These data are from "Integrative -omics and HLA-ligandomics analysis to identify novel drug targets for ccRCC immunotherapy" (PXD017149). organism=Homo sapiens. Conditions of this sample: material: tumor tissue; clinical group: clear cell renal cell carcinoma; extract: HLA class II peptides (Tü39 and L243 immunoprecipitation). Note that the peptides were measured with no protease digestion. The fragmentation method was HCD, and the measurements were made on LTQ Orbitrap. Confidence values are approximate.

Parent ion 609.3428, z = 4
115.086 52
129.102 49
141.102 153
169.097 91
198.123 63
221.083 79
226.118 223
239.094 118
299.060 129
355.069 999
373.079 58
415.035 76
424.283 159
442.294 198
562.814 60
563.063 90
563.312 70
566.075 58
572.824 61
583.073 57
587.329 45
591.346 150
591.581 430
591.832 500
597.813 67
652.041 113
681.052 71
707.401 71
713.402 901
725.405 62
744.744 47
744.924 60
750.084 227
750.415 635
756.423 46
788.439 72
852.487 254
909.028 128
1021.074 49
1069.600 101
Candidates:
1. APQPSHISKYILRWRPKNSVG	90%
Modifications: none
Precursor error: +1.1 ppm
Backbone bonds with an ion: 8 of 20
Species: Homo sapiens
Precursor neutral mass: 2433.342 Da
Stretches of unproven order: S8-K9, Y10-G21
Peak assignments:
141.102: a2
169.097: b2
591.581: y20++++
591.832: y20++++ isotope
652.041: y16+++
681.052: y17+++
713.402: y18+++
744.924: y12++
788.439: y20+++
852.487: y14++
909.028: y15++
1021.074: y17++
1069.600: y18++